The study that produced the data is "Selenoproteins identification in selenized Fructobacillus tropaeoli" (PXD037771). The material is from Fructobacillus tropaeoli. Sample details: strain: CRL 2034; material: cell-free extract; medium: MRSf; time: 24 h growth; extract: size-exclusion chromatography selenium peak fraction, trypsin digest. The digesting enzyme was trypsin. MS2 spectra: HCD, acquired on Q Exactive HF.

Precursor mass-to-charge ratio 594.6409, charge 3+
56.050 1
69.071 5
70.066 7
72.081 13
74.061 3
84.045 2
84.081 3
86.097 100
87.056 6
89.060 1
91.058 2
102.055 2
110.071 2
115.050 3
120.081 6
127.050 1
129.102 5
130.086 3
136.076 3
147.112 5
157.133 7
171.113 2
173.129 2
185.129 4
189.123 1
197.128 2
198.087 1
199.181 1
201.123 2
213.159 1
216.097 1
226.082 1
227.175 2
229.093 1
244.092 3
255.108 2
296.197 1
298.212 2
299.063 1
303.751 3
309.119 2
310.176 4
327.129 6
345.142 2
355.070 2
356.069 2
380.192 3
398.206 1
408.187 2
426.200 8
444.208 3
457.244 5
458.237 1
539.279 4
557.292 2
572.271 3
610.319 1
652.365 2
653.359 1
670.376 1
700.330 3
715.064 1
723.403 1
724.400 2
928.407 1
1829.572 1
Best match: ENTVILAIGGNGADFYK
P(correct): 0.99
Also possible: none found
Modified residues: none; Monoisotopic mass: 1780.8996 Da; Mass error: +0.7 ppm; Share of listed intensity explained: 82%; From protein: ATP synthase gamma chain (atpG, A0ABM9MW43); Protein's organism: Fructobacillus tropaeoli; Residues the ladder does not order: E1-N2, A7-I8, G9-N11, G12-A13
Identified fragments:
72.081,imm V
74.061,y1 2+
84.045,imm E-H2O
84.081,imm K-NH3
86.097,imm L/I
87.056,imm N
102.055,a1
115.050,internal GG
120.081,imm F
129.102,y1-H2O
130.086,y1-NH3
136.076,imm Y
147.112,y1
157.133,internal LA-CO
171.113,internal IG
173.129,internal TV-CO
185.129,internal LA
199.181,internal IL-CO
201.123,internal TV
213.159,internal VI
216.097,a2
226.082,b2-H2O
227.175,internal IL
229.093,internal GGN
244.092,b2
298.212,internal ILA
310.176,y2
327.129,b3-H2O
345.142,b3
426.200,b4-H2O
444.208,b4
457.244,y3
539.279,b5-H2O
557.292,b5
572.271,y4
652.365,b6-H2O
670.376,b6
700.330,y6
723.403,b7-H2O
928.407,y9